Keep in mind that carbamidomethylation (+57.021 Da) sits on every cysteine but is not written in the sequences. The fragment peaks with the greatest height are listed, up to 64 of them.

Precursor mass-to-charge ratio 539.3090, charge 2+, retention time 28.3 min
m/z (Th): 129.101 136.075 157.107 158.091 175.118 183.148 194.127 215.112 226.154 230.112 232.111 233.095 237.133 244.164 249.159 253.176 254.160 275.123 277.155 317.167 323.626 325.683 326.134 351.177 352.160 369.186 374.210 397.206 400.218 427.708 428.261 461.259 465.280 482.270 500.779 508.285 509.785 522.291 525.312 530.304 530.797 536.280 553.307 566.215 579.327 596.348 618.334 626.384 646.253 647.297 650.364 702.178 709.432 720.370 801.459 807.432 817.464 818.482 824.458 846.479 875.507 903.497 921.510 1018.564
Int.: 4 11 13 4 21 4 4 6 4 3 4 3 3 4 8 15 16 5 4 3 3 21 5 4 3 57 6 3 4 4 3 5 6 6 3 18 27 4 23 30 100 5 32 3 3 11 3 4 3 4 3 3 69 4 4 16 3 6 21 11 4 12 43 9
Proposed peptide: RPDLAPPVGR
Assignment confidence: high
PTMs: none | Calculated monoisotopic mass: 1076.6091 Da | Precursor mass error: -5.2 ppm | Share of listed intensity explained: 78% | Backbone bonds with an ion: 9 of 9 | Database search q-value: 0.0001
Assigned peaks: 157.107 is y1-H2O+, 158.091 is y1-NH3+, 175.118 is y1+, 215.112 is y2-NH3+, 237.133 is b2-NH3+, 254.160 is b2+, 277.155 is b5++, 317.167 is b6-NH3++, 325.683 is b6++, 351.177 is b3-H2O+, 352.160 is b3-NH3+, 369.186 is b3+, 374.210 is b7++, 397.206 is int(PDLA), 428.261 is y4+, 461.259 is y9++, 482.270 is b4+, 508.285 is y5-NH3+, 525.312 is y5+, 530.304 is prec-H2O++, 530.797 is prec-NH3++, 536.280 is b5-NH3+, 553.307 is b5+, 579.327 is y6-NH3+, 596.348 is y6+, 650.364 is b6+, 709.432 is y7+, 807.432 is y8-NH3+, 818.482 is a8+, 824.458 is y8+, 846.479 is b8+, 875.507 is a9+, 903.497 is b9+, 921.510 is y9+

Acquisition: Peptides were generated by digestion with trypsin. Fragment spectra were generated by HCD and measured on Orbitrap Fusion Lumos.